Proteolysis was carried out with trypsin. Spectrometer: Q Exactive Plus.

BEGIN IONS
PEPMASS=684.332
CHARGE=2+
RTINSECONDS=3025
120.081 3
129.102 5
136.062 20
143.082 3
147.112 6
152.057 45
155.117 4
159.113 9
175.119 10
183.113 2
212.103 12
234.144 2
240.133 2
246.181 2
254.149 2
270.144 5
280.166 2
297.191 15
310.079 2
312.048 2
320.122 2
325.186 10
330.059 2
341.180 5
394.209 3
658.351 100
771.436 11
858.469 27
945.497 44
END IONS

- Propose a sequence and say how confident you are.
  AAS[+79.9663]LSSIPSGIER, 0.99

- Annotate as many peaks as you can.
  175.119: y1; 658.351: y6; 771.436: y7; 858.469: y8; 945.497: y9; 143.082: b2; 310.079: b3; 212.103: b3-H3PO4; 325.186: b4-H3PO4